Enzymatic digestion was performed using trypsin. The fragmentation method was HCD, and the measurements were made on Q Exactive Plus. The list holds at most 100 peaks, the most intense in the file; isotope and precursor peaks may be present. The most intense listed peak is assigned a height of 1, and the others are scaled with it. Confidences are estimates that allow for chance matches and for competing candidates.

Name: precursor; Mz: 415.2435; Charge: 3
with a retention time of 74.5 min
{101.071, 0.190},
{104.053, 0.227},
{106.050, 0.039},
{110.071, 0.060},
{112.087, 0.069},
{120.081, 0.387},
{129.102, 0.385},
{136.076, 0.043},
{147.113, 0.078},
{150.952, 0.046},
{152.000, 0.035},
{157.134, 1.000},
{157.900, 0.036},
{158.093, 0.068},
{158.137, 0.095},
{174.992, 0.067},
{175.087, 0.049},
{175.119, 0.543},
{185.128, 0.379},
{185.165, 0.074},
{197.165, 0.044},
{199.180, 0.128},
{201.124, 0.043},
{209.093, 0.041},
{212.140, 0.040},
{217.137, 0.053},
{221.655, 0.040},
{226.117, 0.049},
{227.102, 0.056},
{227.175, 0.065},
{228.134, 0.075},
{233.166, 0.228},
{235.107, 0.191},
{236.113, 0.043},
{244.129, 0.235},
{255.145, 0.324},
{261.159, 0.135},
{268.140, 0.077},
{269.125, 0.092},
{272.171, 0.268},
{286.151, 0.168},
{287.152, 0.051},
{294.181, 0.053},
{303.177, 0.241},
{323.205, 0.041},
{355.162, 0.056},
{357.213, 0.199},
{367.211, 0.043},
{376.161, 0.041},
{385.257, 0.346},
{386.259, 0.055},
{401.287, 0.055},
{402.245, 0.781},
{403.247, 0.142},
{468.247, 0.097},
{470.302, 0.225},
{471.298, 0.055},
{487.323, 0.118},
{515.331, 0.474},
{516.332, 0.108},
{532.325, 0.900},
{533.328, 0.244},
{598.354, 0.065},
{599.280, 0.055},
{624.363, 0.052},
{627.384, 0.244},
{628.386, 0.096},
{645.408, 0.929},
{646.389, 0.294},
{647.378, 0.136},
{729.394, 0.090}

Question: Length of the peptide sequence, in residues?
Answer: The peptide is 10 residues long.

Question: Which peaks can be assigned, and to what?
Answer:
175.119	y1
303.177	y2
402.245	y3
515.331	y4
244.129	b2
357.213	b3
470.302	b4
598.354	b5
729.394	b6
158.093	y1-NH3
286.151	y2-NH3
226.117	b2-H2O
227.102	b2-NH3
101.071	imm. Q
104.053	imm. M
112.087	imm. R-NH3
287.152	y2-NH3 13C
403.247	y3 13C
516.332	y4 13C

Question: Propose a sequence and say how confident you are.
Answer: KDLIQMLVQR
Reliability: 99%
Could also be: -